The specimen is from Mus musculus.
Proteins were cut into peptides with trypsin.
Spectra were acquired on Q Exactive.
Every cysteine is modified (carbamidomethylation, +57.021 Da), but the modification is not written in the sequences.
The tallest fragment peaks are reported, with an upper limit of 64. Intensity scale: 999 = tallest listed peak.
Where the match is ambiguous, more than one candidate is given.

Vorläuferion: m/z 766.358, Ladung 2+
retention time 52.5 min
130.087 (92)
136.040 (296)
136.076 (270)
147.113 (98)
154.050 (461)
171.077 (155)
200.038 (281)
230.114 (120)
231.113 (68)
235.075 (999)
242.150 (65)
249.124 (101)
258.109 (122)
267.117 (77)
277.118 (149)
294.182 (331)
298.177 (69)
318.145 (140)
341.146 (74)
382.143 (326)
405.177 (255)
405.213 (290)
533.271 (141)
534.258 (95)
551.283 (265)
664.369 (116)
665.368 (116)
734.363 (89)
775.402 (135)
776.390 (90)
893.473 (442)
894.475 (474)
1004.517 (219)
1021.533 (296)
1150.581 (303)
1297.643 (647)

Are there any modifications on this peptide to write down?
Yes - oxidation on M2.

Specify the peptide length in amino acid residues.
12 residues long.

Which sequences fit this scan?
SM(ox)FEQTQIQEFK
Probability correct: 0.99
Other possibilities: none

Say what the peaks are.
130.087: y1-NH3, 147.113: y1, 171.077: b2-CH4SO, 230.114: int. QT, 235.075: b2, 242.150: int. QI, 249.124: int. FE-CO, 258.109: int. EQ, 277.118: int. FE, 294.182: y2, 318.145: b3-CH4SO, 382.143: b3, 405.177: int. FEQ, 405.213: y3-H2O, 533.271: y4-H2O, 534.258: y4-NH3, 551.283: y4, 664.369: y5, 734.363: precursor-CH4SO^2, 775.402: y6-NH3, 893.473: y7, 894.475: y7 isotope, 1021.533: y8, 1150.581: y9, 1297.643: y10

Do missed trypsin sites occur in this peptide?
It has none.